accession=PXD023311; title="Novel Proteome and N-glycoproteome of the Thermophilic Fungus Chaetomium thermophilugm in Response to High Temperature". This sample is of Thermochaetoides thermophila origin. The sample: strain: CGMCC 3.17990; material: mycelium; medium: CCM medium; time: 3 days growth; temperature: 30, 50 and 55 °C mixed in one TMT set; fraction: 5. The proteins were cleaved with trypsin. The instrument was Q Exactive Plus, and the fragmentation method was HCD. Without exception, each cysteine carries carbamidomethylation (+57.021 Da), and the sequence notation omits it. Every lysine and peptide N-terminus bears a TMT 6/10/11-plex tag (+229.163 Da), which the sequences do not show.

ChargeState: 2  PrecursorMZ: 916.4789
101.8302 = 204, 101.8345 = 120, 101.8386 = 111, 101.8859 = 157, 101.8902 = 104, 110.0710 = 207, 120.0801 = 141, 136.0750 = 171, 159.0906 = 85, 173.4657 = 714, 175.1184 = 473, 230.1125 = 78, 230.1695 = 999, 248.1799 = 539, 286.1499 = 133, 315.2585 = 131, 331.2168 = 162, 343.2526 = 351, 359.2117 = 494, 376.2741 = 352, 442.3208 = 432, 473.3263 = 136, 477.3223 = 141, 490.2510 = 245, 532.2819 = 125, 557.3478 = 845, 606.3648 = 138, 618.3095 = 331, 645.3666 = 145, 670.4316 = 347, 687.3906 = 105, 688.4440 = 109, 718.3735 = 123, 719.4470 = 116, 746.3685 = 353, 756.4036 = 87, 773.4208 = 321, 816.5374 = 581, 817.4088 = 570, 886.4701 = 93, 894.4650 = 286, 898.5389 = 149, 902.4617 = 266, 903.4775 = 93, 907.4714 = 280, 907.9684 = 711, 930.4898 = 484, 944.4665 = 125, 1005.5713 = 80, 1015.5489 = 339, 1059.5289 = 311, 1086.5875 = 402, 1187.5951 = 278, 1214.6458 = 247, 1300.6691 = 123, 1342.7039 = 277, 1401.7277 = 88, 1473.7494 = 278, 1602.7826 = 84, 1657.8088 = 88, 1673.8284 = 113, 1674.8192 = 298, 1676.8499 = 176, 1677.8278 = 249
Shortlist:
- EMQQAIEQLTQQR (confidence 99%)
Mass error: -1.5 ppm | Matched intensity: 52% | Bond coverage: 11 of 12 | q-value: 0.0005 | Source protein: Kinetochore protein SPC25 (CTHT_0002500, G0RZC7) | Organism: Chaetomium thermophilum | Measured neutral mass: 1830.943 Da | Order taken from the database: none
Peaks accounted for: y1 +R 175.1184, y4 +TQQ 532.2819, y5 +L 645.3666, y6 +Q 773.4208, y7 +E 902.4617, y8 +I 1015.5489, y9 +A 1086.5875, y10 +Q 1214.6458, y11 +Q 1342.7039, y12 +M 1473.7494, b1 +E 359.2117, b2 +M 490.2510, b3 +Q 618.3095, b4 +Q 746.3685, b5 +A 817.4088, b6 +I 930.4898, b7 +E 1059.5289, b8 +Q 1187.5951, b9 +L 1300.6691, b10 +T 1401.7277, y2-NH3 286.1499, y6-NH3 756.4036, a1 331.2168, a4 718.3735, p-H2O 2+ 907.4714, p-NH3 2+ 907.9684, int. TQ 230.1125, tag ion 230.1695